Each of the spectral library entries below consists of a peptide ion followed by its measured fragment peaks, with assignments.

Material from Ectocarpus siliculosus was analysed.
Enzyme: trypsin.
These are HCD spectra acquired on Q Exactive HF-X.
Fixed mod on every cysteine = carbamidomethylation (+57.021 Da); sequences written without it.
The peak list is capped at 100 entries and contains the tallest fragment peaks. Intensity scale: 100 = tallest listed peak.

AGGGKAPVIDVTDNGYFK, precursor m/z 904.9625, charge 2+
- (129.103; 60) = y1-18
- (130.087; 3) = y1-17
- (132.077; 2)
- (136.076; 5) = Y immonium
- (147.113; 7) = y1
- (151.957; 4)
- (152.069; 3)
- (155.118; 2)
- (169.098; 2) = int AP
- (169.133; 2) = int PV-28
- (186.088; 3) = b3
- (186.124; 22) = int GK
- (189.098; 2)
- (197.129; 4) = int PV
- (215.116; 3) = a4
- (243.109; 9) = b4
- (243.145; 13) = int GGK
- (260.136; 5)
- (268.165; 2) = int APV
- (269.125; 2)
- (276.170; 2) = y2-18
- (282.157; 2)
- (294.182; 16) = y2
- (296.171; 2)
- (300.167; 6) = int GGGK
- (302.276; 2)
- (310.151; 2)
- (310.212; 2) = int PVI
- (314.145; 2)
- (314.183; 4) = int GGKA
- (335.135; 2) = int NGY
- (353.194; 11) = b5-18
- (369.188; 2)
- (371.204; 47) = b5
- (397.221; 2)
- (414.247; 22) = a6
- (424.231; 42) = b6-18
- (442.242; 100) = b6
- (457.244; 4) = y3
- (496.285; 2)
- (514.269; 7) = y4
- (524.316; 3)
- (539.296; 3) = b7
- (555.327; 2)
- (610.369; 2) = a8
- (611.282; 2) = y5-17
- (625.354; 2) = int PVIDVT
- (626.270; 2)
- (628.310; 21) = y5
- (638.364; 10) = b8
- (676.843; 6) = b15^2
- (684.349; 3) = y12^2
- (711.338; 2)
- (720.360; 2)
- (723.450; 2) = a9
- (725.337; 2)
- (740.386; 3)
- (743.338; 8) = y6
- (751.449; 9) = b9
- (783.916; 3) = y14^2
- (784.416; 3) = y14^2 13C
- (812.416; 2) = y15^2
- (840.933; 2) = y16^2
- (844.384; 14) = y7
- (854.429; 2)
- (858.406; 2)
- (859.382; 2)
- (860.400; 2)
- (861.393; 2)
- (866.475; 6) = b10
- (869.454; 2) = y17^2
- (869.940; 2)
- (873.422; 2)
- (887.428; 2)
- (888.420; 2)
- (895.958; 4) = precursor-18^2
- (896.446; 10) = precursor-17^2
- (896.931; 7)
- (911.445; 2)
- (933.441; 2)
- (943.453; 13) = y8
- (959.436; 2)
- (965.546; 4) = b11
- (973.453; 2)
- (998.009; 2)
- (1046.510; 2)
- (1057.497; 2)
- (1058.481; 19) = y9
- (1074.522; 2)
- (1171.563; 13) = y10
- (1173.586; 3)
- (1181.615; 4) = b13
- (1221.576; 1)
- (1270.627; 5) = y11
- (1349.670; 3) = y12-18
- (1350.667; 7) = y12-17
- (1367.687; 92) = y12
- (1421.695; 2) = y13-17
- (1438.725; 27) = y13
- (1515.748; 2) = b16
Estimated probability: 99%

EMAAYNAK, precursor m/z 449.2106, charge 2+
- (70.066; 21)
- (72.082; 13)
- (73.047; 3)
- (74.061; 4)
- (84.045; 6) = E-18 immonium
- (84.082; 33) = K-17 immonium
- (86.097; 27)
- (91.058; 2)
- (101.108; 3) = K immonium
- (102.056; 15) = a1
- (102.092; 17)
- (104.053; 7) = M immonium
- (110.072; 6)
- (115.087; 10)
- (120.082; 7)
- (129.103; 100) = y1-18
- (130.087; 11) = y1-17
- (131.081; 4)
- (134.994; 6)
- (136.076; 17) = Y immonium
- (143.082; 9)
- (147.113; 24) = y1
- (155.081; 6)
- (157.097; 7)
- (159.076; 5)
- (167.082; 60)
- (173.093; 25)
- (175.091; 3)
- (175.121; 7)
- (178.053; 3)
- (185.092; 31)
- (200.140; 3) = y2-18
- (201.088; 21)
- (201.123; 5) = y2-17
- (203.104; 3)
- (210.025; 5)
- (215.085; 14)
- (215.140; 4)
- (215.887; 6)
- (218.150; 26) = y2
- (226.156; 4)
- (233.071; 2)
- (233.096; 28) = a2
- (242.186; 3)
- (243.079; 8) = b2-18
- (244.166; 17)
- (261.090; 4) = b2
- (278.113; 8)
- (284.161; 3)
- (286.122; 6)
- (308.172; 7)
- (313.159; 3)
- (314.117; 19) = b3-18
- (315.168; 7) = y3-17
- (315.701; 3)
- (332.193; 18) = y3
- (343.015; 3)
- (345.014; 3)
- (348.705; 4)
- (349.150; 7) = int AYN
- (361.027; 11)
- (363.024; 16)
- (366.176; 9)
- (367.180; 23)
- (373.212; 2)
- (378.557; 3)
- (378.890; 5)
- (383.212; 3)
- (385.152; 3) = b4-18
- (399.220; 6)
- (404.222; 5)
- (413.228; 8)
- (419.205; 5)
- (420.193; 4)
- (421.255; 3)
- (439.740; 3)
- (440.233; 4)
- (455.766; 4)
- (478.228; 2) = y4-17
- (491.226; 4)
- (495.259; 33) = y4
- (537.259; 3)
- (538.263; 4)
- (550.293; 4)
- (565.253; 8)
- (566.295; 29) = y5
- (582.266; 5)
- (583.323; 10)
- (595.365; 6)
- (625.309; 9)
- (637.332; 32) = y6
- (650.341; 5)
- (651.348; 12)
- (653.303; 17)
- (678.338; 5)
- (679.344; 19)
- (680.337; 5)
- (696.406; 9)
- (712.259; 2)
- (768.370; 2) = y7
Estimated probability: 99%

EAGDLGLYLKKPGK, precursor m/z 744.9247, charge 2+
- (110.071; 18)
- (120.081; 8)
- (129.103; 51) = y1-18
- (130.087; 7) = y1-17
- (131.082; 5)
- (136.076; 15) = Y immonium
- (143.118; 6) = int LG-28
- (147.113; 14) = y1
- (155.082; 6) = int PG
- (162.059; 13)
- (171.114; 5) = int LG
- (173.092; 19) = a2
- (173.129; 9)
- (175.119; 20)
- (178.053; 5)
- (180.102; 20)
- (183.078; 12) = b2-18
- (201.088; 8) = b2
- (201.124; 9) = int DL-28
- (204.135; 11) = y2
- (210.026; 11)
- (212.104; 6)
- (216.099; 6)
- (229.095; 6)
- (229.120; 5) = int DL
- (240.134; 6)
- (242.188; 11) = int LK
- (244.096; 8) = int AGD
- (244.166; 5)
- (257.199; 12) = int KK
- (258.145; 12)
- (261.127; 9)
- (276.156; 21)
- (282.145; 5)
- (283.143; 5)
- (283.178; 8) = y3-18
- (299.062; 6)
- (300.155; 17)
- (301.059; 5)
- (301.188; 100) = y3
- (302.255; 6)
- (302.291; 6)
- (309.122; 7)
- (327.131; 9)
- (329.183; 5)
- (334.177; 12) = int GLY
- (344.182; 6)
- (355.076; 5)
- (355.125; 28) = b4-18
- (357.177; 74) = int AGDL
- (357.225; 5)
- (373.135; 21) = b4
- (389.242; 8)
- (411.275; 5) = y4-18
- (419.263; 5)
- (429.282; 33) = y4
- (430.291; 5)
- (440.214; 7)
- (441.197; 5)
- (446.262; 17)
- (458.221; 13)
- (468.213; 10) = b5-18
- (470.264; 17)
- (486.224; 5) = b5
- (502.319; 9) = y9^2
- (514.374; 8)
- (517.301; 12)
- (525.232; 25) = b6-18
- (533.346; 8) = int YLKK
- (543.243; 7) = b6
- (549.860; 7)
- (557.378; 18) = y5
- (558.862; 25) = y10^2
- (604.330; 28)
- (616.370; 5) = y11^2
- (636.308; 5)
- (638.315; 14) = b7-18
- (644.885; 16) = y12^2
- (656.326; 8) = b7
- (670.466; 17) = y6
- (680.402; 12) = y13^2
- (680.892; 13)
- (681.376; 7)
- (703.458; 13)
- (726.916; 7)
- (727.417; 19)
- (735.920; 68) = precursor-18^2
- (801.380; 5) = b8-18
- (819.389; 6) = b8
- (833.527; 35) = y7
- (946.615; 9) = y8
- (988.599; 5)
- (1003.635; 35) = y9
- (1069.480; 8)
- (1116.719; 15) = y10
- (1156.506; 6)
- (1170.645; 6) = b11-18
- (1188.663; 23) = b11
- (1227.553; 13)
- (1288.771; 6) = y12
Estimated probability: 99%